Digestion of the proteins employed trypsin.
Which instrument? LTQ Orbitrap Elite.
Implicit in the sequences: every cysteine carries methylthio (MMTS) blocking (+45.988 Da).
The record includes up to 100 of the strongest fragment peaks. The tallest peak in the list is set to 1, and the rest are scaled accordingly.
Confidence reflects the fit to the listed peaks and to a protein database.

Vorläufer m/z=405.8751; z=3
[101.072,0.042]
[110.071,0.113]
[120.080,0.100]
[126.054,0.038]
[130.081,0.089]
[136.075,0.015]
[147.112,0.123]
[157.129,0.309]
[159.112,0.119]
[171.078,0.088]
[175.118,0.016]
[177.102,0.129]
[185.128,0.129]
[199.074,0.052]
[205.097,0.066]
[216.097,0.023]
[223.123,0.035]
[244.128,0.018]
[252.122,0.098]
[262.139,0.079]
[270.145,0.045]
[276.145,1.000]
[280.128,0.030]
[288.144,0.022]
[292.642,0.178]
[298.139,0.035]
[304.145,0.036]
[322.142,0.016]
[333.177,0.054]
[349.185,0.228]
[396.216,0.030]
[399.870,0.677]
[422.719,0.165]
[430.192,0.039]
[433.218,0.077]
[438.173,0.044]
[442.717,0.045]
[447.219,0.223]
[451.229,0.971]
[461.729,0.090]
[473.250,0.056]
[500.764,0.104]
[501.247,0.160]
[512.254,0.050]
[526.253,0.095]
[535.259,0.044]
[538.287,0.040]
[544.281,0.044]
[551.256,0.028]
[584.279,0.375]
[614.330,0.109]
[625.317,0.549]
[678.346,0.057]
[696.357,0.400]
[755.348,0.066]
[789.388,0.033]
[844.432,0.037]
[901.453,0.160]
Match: QSVGFLHNGEK [high, 99%]
Chemical formula: C53H82N16O17
Calculated monoisotopic mass: 1214.6044 Da
Explained intensity: 57%
Bonds covered: 9 of 10
Precursor neutral mass: 1214.603 Da
Stretches of unproven order: G9-E10
Peaks accounted for: 101.072 (a1), 110.071 (Imm-H), 120.080 (Imm-F), 147.112 (y1), 177.102 (int(GF-28)), 199.074 (b2-17), 205.097 (int(GF)), 216.097 (b2), 244.128 (int(SVG)), 292.642 (y5^2+), 298.139 (b3-17), 333.177 (y3), 349.185 (y6^2+), 399.870 (p-18^3+), 422.719 (y7^2+), 430.192 (y4-17), 433.218 (b8-18^2+), 438.173 (int(HNGE)), 442.717 (y8-17^2+), 447.219 (y4), 451.229 (y8^2+), 461.729 (b9-18^2+), 500.764 (y9^2+), 501.247 (b5-18), 526.253 (b10-18^2+), 535.259 (b10^2+), 544.281 (y10^2+), 584.279 (y5), 614.330 (b6-18), 844.432 (y7), 901.453 (y8)